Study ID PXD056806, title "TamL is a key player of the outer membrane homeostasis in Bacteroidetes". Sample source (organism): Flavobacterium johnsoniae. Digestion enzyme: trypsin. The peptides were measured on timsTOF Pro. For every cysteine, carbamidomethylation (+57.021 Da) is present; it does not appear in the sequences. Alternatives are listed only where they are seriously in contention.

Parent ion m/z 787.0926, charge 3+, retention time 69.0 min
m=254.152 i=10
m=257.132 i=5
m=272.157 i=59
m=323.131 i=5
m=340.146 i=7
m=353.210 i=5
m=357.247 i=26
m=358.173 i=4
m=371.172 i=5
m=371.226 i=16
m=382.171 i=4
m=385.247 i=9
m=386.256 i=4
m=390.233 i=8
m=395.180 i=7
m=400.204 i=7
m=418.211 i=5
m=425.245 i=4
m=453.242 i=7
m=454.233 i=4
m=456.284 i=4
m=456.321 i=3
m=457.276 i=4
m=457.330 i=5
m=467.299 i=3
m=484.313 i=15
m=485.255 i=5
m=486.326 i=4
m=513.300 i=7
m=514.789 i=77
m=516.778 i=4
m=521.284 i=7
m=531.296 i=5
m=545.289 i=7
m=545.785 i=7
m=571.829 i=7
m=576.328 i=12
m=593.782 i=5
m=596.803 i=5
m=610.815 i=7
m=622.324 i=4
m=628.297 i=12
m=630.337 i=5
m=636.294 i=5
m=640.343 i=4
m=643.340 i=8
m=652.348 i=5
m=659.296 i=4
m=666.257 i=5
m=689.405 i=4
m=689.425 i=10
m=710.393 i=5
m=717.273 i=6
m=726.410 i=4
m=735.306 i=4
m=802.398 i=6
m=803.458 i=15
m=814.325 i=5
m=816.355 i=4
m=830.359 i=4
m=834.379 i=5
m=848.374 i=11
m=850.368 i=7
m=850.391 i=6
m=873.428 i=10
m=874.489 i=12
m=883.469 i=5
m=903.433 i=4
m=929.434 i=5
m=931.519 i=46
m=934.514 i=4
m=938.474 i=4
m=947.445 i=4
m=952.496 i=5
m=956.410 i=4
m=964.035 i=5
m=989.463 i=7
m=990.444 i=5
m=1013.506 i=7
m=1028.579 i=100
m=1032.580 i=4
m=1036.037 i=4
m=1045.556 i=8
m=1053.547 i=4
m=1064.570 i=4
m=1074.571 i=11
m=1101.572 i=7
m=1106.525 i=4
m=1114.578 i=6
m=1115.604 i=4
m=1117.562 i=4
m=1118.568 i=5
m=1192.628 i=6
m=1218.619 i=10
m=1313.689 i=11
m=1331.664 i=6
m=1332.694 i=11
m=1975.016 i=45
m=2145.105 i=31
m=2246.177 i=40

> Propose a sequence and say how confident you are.
1) ITGIVSDDKGMTIPGANISVVGSK - confident

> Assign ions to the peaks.
b3-H2O = 254.152, b3 = 272.157, a4 = 357.247, internal TGIV = 371.226, b4 = 385.247, y4 = 390.233, internal KGMT = 418.211, internal PGANI = 453.242, b5 = 484.313, b10-NH3²⁺ = 485.255, y11²⁺ = 514.789, y6 = 576.328, y7 = 689.425, y8 = 803.458, y9 = 874.489, b18-H2O²⁺ = 883.469, y10 = 931.519, y19²⁺ = 938.474, y11 = 1028.579, y21-NH3²⁺ = 1036.037, y22-NH3²⁺ = 1064.570, y23-H2O²⁺ = 1114.578, b11 = 1117.562, b11 M+1 = 1118.568, b12 = 1218.619, b13-H2O = 1313.689, b13 = 1331.664, y20 = 1975.016, y22 = 2145.105, y23 = 2246.177

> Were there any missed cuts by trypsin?
Yes, 1; the enzyme did not cut after K9.

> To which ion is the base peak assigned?
m/z 1028.579 = y11; the last 11 residues (PGANISVVGSK), charge 1+.

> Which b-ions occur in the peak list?
b3, b4, b5, b11, b12 and b13.